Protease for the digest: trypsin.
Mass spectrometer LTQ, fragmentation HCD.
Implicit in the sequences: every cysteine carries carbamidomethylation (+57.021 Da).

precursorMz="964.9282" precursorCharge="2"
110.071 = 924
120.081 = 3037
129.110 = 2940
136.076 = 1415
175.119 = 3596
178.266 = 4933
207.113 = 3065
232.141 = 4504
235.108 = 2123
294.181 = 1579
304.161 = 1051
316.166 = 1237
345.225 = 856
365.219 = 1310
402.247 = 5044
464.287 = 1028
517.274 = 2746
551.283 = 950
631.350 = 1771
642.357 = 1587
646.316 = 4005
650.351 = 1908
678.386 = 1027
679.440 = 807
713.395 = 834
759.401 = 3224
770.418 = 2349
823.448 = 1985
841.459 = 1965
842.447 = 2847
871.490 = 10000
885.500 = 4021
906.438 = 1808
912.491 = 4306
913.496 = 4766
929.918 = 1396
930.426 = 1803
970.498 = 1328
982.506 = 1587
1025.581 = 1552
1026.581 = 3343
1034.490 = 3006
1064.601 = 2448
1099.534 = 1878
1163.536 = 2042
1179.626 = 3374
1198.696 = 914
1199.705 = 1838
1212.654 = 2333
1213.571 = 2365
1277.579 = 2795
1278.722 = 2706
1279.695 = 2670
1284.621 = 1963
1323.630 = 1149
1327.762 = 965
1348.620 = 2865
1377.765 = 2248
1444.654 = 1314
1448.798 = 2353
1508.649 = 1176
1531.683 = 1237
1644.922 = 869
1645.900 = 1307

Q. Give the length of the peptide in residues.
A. 17 residues long.

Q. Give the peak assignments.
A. 175.119 y(1) +R, 232.141 y(2) +G, 345.225 y(3) +I, 402.247 y(4) +G, 517.274 y(5) +D, 646.316 y(6) +E, 759.401 y(7) +I, 906.438 y(8) +M(ox), 1034.490 y(9) +Q, 1163.536 y(10) +E, 1277.579 y(11) +N, 1348.620 y(12) +A, 1508.649 y(13) +C, 970.498 y(9)-CH4SO, 1099.534 y(10)-CH4SO, 1284.621 y(12)-CH4SO, 1444.654 y(13)-CH4SO, 1531.683 y(14)-CH4SO, 316.166 b(3)-H2O, 120.081 imm F

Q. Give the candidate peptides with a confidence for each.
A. VSFSCANEQM(ox)IEDGIGR (very high, 99%)

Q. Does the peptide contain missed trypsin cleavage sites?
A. Zero missed sites.